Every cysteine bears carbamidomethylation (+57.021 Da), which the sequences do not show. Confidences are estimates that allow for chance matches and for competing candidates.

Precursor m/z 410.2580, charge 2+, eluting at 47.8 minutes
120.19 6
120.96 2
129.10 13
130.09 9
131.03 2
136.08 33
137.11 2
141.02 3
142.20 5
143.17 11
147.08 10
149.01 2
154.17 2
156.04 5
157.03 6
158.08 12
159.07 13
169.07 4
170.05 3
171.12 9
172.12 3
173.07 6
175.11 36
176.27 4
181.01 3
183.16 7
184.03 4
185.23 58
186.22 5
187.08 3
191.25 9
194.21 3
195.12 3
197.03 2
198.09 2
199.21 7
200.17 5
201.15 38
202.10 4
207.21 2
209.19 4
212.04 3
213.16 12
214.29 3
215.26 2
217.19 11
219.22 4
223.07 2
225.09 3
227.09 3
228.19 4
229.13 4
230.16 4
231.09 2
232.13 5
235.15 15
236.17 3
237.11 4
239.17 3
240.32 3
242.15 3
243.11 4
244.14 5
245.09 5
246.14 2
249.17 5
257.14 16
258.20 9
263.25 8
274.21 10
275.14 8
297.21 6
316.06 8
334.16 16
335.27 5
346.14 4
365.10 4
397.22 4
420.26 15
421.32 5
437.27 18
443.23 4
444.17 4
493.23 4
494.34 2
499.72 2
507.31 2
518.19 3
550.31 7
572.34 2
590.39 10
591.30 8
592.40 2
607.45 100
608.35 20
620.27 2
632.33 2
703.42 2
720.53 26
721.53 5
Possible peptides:
  VLGIYVR: 99%
Theoretical neutral mass: 818.5014 Da | Intensity explained: 47% | Taxon: Mycolicibacterium smegmatis | Precursor neutral mass: 818.501 Da | Order taken from the database: none
Peak annotations: 175.11 y1, 274.21 y2, 437.27 y3, 550.31 y4, 607.45 y5, 720.53 y6, 213.16 b2, 158.08 y1-NH3, 257.14 y2-NH3, 420.26 y3-NH3, 590.39 y5-NH3, 185.23 a2, 136.08 imm Y, 421.32 y3-NH3 13C, 608.35 y5 13C, 721.53 y6 13C

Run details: Organism: Mycolicibacterium smegmatis. Conditions of this sample: material: whole cells; medium: Middlebrook 7H9; time: mid-exponential phase (OD600 0.8); genotype: nagA deletion mutant. The digesting enzyme was trypsin. Measurements were performed with Orbitrap Fusion as the instrument. MS2 resolution: low (0.5 m/z tolerance).